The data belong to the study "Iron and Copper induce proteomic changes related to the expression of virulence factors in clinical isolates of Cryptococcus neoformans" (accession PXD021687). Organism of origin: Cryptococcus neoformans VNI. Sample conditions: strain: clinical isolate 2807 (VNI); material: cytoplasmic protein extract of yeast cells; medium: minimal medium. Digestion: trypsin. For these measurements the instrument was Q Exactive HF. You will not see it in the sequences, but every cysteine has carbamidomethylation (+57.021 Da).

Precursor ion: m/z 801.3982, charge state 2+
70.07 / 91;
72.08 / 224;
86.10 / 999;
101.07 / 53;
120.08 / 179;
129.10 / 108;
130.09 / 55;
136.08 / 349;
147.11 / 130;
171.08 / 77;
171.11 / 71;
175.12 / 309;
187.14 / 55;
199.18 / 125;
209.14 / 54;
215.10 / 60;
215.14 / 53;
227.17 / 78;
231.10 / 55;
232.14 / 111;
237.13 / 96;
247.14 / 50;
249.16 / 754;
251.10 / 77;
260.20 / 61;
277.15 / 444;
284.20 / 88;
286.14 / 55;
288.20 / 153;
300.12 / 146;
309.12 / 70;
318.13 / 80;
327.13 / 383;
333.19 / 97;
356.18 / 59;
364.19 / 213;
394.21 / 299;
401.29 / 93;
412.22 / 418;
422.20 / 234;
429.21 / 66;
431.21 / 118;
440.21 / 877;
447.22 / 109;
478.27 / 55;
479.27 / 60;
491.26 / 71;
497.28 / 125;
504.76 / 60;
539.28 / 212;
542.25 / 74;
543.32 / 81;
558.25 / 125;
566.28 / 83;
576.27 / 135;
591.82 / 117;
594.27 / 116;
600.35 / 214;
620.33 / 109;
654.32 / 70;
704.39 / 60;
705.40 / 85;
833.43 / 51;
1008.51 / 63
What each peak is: y1 +K at 147.11, y2 +W at 333.19, y4 +SA at 491.26, y5 +Y at 654.32, y9 at 1008.51, y9^2 at 504.76, b2 +LY at 277.15, b3 +S at 364.19, b5 +TE at 594.27, y1-H2O at 129.10, y1-NH3 at 130.09, b4-H2O at 447.22, b5-H2O at 576.27, a2 at 249.16, a5 at 566.28, int STE-H2O at 300.12, int STE at 318.13, imm P at 70.07, imm L/I at 86.10, imm Y at 136.08
Suggested sequence: LYSTEPSGIYSAWK (99%)
Modifications: none | Chemical formula: C75H108N16O23 | Theoretical neutral mass: 1600.7773 Da | Bond coverage: 7 of 13 | Protein: Proteasome subunit alpha type (CNAG_01035, J9VKW0) | Residues: 147-160